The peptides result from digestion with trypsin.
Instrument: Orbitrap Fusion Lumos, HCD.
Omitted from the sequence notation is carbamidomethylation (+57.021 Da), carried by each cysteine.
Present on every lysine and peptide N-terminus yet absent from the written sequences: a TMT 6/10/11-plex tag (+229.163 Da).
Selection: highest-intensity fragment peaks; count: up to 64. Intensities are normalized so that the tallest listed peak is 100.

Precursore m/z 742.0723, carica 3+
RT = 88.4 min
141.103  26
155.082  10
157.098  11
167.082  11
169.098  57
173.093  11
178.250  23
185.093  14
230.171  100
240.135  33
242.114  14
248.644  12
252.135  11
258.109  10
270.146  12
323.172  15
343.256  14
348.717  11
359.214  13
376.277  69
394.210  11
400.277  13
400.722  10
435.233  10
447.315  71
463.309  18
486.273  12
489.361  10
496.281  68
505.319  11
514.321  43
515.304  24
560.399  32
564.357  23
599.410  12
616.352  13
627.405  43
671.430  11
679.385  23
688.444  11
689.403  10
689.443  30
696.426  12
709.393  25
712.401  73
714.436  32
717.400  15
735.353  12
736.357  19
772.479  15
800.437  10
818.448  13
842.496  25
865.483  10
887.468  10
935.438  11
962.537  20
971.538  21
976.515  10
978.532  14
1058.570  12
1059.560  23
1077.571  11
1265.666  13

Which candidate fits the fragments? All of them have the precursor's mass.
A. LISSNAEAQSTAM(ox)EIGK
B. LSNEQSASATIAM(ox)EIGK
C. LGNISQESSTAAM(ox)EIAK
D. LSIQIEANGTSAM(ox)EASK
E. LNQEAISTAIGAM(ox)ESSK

The answer is C, LGNISQESSTAAM(ox)EIAK.

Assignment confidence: firm
Interpreted peaks:
| m/z | ion |
|---|---|
| 230.171 | whole tag |
| 343.256 | b1 |
| 376.277 | y1 |
| 400.277 | b2 |
| 447.315 | y2 |
| 514.321 | b3 |
| 560.399 | y3 |
| 599.410 | a4 |
| 627.405 | b4 |
| 671.430 | y4-H2O |
| 689.443 | y4 |
| 696.426 | b5-H2O |
| 714.436 | b5 |
| 772.479 | y5-CH4SO |
| 842.496 | b6 |
| 971.538 | b7 |
| 1058.570 | b8 |